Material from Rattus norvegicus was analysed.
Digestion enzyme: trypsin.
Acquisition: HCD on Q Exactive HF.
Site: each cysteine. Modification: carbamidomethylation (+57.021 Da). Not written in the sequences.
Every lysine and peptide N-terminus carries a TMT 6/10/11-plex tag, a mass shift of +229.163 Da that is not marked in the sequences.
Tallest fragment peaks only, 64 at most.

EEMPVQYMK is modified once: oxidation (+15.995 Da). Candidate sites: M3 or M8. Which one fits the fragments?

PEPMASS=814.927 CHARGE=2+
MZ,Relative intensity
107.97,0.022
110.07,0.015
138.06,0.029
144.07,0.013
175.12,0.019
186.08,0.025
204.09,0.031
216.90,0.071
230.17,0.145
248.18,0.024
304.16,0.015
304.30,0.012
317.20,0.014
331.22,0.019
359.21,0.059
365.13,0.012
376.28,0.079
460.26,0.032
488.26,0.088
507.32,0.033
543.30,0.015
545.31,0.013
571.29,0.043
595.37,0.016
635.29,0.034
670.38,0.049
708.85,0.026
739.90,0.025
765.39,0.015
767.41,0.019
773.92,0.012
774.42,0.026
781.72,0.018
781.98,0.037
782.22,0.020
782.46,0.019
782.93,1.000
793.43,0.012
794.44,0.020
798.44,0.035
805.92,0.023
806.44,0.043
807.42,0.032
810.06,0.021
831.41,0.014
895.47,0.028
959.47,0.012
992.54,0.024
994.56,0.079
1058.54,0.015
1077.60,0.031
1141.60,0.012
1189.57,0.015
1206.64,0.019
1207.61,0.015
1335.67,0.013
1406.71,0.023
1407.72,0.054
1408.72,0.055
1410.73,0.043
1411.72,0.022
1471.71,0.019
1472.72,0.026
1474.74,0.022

The modification is placed on M3, which gives EEM[Oxidation]PVQYMK. Putting the modification on M3 matches y3 at 670.38, y4 at 798.44 and y6 at 994.56; putting it on M8 does not.

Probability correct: 99%
Ion assignments: 376.28 (y1), 507.32 (y2), 670.38 (y3), 798.44 (y4), 994.56 (y6), 1141.60 (y7), 359.21 (b1), 488.26 (b2), 635.29 (b3), 831.41 (b5), 959.47 (b6), 1077.60 (y7-64), 1206.64 (y8-64), 571.29 (b3-64), 767.41 (b5-64), 895.47 (b6-64), 1058.54 (b7-64), 331.22 (a1), 460.26 (a2), 782.93 (precursor-64^2+), 805.92 (precursor-18^2+), 230.17 (tag ion)